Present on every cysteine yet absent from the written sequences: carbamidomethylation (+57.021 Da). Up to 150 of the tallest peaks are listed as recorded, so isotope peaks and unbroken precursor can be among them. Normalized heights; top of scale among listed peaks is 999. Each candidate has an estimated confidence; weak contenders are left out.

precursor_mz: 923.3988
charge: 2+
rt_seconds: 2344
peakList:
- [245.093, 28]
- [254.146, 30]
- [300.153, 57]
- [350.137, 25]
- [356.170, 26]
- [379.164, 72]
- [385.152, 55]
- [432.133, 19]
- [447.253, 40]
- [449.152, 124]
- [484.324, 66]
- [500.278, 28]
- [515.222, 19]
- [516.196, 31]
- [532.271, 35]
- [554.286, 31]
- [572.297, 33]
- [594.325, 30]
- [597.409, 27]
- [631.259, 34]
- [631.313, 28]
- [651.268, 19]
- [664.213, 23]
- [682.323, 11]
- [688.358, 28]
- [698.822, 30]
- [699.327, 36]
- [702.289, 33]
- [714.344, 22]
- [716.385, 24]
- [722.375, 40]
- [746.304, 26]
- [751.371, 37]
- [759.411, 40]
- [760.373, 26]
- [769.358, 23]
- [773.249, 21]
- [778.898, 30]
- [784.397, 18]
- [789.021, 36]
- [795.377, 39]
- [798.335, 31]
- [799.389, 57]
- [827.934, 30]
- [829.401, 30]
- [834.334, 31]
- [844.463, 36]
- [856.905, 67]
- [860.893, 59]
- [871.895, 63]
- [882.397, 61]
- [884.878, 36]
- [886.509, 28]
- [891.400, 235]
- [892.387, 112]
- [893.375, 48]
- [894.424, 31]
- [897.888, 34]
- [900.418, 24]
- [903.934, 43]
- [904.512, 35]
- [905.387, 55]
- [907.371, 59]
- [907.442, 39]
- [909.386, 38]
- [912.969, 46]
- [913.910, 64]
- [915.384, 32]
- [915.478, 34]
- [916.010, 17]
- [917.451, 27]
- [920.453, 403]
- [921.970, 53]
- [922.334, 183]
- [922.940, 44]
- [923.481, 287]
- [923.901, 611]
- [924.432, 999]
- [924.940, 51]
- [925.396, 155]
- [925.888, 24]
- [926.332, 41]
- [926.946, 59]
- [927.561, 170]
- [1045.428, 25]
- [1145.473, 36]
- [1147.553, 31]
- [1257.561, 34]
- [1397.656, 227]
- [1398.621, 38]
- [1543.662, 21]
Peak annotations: [(500.278, "y4"), (1397.656, "y12"), (699.327, "y12++"), (245.093, "b2"), (449.152, "b4"), (702.289, "b7"), (385.152, "b4-CH4SO"), (891.400, "p-CH4SO++")]
Best candidate: M[Oxidation]PGM[Oxidation]PGVDNDNWEVPR
Est. probability: 90%
Chemical formula: C77H116N22O27S2 | Theoretical neutral mass: 1844.7822 Da | Mass error: +0.5 ppm | Explained intensity: 12% | Cleavages seen: 4 of 15

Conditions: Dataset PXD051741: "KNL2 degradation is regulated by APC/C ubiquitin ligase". The biological source of the sample is Arabidopsis thaliana. Sample details: extract: IgG bead affinity purification, in-gel tryptic digest. Protease for the digest: trypsin. The experiment used maXis as its mass spectrometer.